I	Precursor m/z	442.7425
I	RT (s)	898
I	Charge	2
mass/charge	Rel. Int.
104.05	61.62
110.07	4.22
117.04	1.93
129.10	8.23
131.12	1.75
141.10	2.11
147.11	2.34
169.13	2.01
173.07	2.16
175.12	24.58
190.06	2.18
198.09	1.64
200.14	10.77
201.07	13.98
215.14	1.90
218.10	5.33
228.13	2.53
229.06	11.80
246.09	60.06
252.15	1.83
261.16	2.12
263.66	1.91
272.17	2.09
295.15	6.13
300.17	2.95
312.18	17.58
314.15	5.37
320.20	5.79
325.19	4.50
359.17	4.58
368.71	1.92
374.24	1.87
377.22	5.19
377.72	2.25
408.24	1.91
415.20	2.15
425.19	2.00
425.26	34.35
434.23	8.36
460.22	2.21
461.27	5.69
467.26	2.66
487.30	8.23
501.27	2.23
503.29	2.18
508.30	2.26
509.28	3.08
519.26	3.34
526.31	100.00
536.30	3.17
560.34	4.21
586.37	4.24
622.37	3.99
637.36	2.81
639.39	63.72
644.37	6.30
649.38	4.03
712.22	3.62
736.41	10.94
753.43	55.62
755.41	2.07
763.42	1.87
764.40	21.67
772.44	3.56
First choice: MNITIHR
Assignment confidence: 0.99
Modifications: none; Intensity explained: 78%; Backbone bonds with an ion: 6 of 6; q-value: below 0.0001; From protein: Pirin domain protein (Amuc_1827, B2UN34); Residues: 1-7; Species: Akkermansia muciniphila; Measured neutral mass: 883.470 Da
Assignments: 104.05 = imm M, 110.07 = imm H, 175.12 = y1, 200.14 = NI-CO internal, 215.14 = IT internal, 218.10 = a2, 228.13 = NI internal, 229.06 = b2-NH3, 246.09 = b2, 263.66 = y4++, 295.15 = y2-NH3, 312.18 = y2, 320.20 = y5++, 359.17 = b3, 368.71 = y6-NH3++, 377.22 = y6++, 408.24 = y3-NH3, 425.26 = y3, 434.23 = parent-NH3++, 460.22 = b4, 508.30 = y4-H2O, 509.28 = y4-NH3, 526.31 = y4, 622.37 = y5-NH3, 639.39 = y5, 736.41 = y6-NH3, 753.43 = y6

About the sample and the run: The analysed material came from Akkermansia muciniphila ATCC BAA-835. Sample details: strain: MucT (ATCC BAA-835); material: cells; medium: basal medium; treatment: vehicle control; time: 21 h. Proteins were subjected to digestion with trypsin. Instrument used: Orbitrap Exploris 480. Fragmentation used: HCD.